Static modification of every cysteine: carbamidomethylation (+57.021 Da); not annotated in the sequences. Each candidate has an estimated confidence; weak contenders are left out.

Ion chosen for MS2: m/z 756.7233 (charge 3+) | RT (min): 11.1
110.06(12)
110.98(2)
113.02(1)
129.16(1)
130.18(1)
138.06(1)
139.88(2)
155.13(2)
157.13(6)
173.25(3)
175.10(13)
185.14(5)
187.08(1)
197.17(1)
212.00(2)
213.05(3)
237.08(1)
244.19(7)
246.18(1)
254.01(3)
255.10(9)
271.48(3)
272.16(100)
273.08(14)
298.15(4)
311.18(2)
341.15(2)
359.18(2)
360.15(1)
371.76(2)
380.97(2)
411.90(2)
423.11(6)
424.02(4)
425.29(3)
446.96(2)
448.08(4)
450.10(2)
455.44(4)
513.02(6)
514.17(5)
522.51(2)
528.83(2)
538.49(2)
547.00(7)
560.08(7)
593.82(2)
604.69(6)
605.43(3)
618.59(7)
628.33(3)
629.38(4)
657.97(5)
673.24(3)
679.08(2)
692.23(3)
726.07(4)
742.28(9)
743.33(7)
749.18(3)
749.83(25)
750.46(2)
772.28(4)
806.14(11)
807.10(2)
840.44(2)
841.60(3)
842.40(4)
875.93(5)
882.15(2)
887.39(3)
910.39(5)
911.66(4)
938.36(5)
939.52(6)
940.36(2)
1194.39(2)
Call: LASSIRNPVHCFDLASLDPR
Confidence in the match: confident, 99%
Modified residues: only the fixed ones
Theoretical neutral mass: 2267.1481 Da
Precursor error: -0.0 ppm
Explained intensity: 49%
Backbone bonds with an ion: 9 of 19
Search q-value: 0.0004
Residues the ladder does not order: L1-A2, I5-R6, P8-H10, C11-D13, S16-P19
Marked peaks: y1 = 175.10 | b2 = 185.14 | b4 = 359.18 | b6 = 628.33 | b7 = 742.28 | b10(2+) = 538.49 | b13(2+) = 749.83 | b14(2+) = 806.14 | b15(2+) = 841.60 | y2-17 = 255.10 | a3 = 244.19 | y2 or b3 = 272.16 | imm H = 110.06

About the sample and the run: For digestion, trypsin was used. Tandem mass spectra were obtained on Orbitrap Fusion Lumos. The fragment scans are low resolution (about ±0.5 m/z).